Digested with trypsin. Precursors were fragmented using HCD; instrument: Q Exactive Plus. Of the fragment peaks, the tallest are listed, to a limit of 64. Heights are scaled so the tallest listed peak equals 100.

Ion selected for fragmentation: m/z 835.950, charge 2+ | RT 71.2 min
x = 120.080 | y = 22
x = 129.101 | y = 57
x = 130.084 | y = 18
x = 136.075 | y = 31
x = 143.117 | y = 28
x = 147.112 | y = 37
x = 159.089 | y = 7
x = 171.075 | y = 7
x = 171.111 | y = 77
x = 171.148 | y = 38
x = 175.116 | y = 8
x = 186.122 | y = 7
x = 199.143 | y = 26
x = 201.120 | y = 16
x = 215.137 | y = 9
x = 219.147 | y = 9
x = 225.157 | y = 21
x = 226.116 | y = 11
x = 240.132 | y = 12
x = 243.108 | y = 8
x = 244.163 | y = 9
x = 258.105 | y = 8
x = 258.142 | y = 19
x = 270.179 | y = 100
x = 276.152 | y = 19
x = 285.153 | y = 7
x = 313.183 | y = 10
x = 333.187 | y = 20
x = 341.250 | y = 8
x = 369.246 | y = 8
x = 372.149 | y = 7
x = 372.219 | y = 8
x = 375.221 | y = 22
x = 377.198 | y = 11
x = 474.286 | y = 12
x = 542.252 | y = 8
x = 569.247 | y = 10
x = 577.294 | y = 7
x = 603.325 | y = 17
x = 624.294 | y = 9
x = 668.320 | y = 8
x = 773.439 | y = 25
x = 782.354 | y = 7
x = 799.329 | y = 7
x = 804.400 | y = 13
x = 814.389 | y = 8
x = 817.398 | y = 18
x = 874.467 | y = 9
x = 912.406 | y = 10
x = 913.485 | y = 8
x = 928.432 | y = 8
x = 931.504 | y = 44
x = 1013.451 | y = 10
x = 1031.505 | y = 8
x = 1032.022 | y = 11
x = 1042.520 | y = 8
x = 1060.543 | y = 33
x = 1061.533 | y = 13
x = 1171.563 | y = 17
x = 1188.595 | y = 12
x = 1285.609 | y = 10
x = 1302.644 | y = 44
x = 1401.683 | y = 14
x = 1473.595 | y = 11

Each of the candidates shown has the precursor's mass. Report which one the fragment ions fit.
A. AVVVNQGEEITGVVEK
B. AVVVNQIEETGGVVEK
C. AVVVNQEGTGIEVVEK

AVVVNQEGTGIEVVEK, labeled C.

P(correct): 99%
Marked peaks: 147.112 = y_1, 276.152 = y_2, 375.221 = y_3, 474.286 = y_4, 603.325 = y_5, 773.439 = y_7, 874.467 = y_8, 931.504 = y_9, 1060.543 = y_10, 1188.595 = y_11, 1302.644 = y_12, 171.111 = b_2, 270.179 = b_3, 369.246 = b_4, 129.101 = y_1-H2O, 130.084 = y_1-NH3, 258.142 = y_2-H2O, 913.485 = y_9-H2O, 1042.520 = y_10-H2O, 1171.563 = y_11-NH3, 1285.609 = y_12-NH3, 143.117 = a_2, 341.250 = a_4, 171.148 = internal-VV-CO, 199.143 = internal-VV, 243.108 = internal-NQ, 258.105 = internal-QE, 313.183 = internal-VVN, 372.149 = internal-NQE